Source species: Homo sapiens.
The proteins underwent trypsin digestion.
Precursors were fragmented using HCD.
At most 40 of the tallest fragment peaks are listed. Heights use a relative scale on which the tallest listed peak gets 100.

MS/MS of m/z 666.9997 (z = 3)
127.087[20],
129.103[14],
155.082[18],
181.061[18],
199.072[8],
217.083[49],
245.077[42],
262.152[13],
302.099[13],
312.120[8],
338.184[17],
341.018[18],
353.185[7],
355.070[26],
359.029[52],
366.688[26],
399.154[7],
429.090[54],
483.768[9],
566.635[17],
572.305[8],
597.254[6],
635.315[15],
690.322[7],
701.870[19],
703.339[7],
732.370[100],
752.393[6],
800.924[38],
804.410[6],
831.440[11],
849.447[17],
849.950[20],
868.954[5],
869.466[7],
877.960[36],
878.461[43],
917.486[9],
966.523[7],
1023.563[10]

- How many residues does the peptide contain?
  19 residues.

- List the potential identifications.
  DEGPPTPSSATKVPPAEYR, probability 99%

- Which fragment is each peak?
  127.087: int(GP-CO), 155.082: int(GP), 217.083: a2, 245.077: b2, 302.099: b3, 338.184: y2, 353.185: int(GPPT), 366.688: y6^2+, 399.154: b4, 566.635: y16^3+, 572.305: int(PSSATK), 597.254: b6, 635.315: y5, 701.870: y13^2+, 732.370: y6, 752.393: y14^2+, 800.924: y15^2+, 831.440: y7, 849.447: y16^2+, 849.950: y16^2+ isotope, 868.954: y17-H2O^2+, 877.960: y17^2+, 878.461: y17^2+ isotope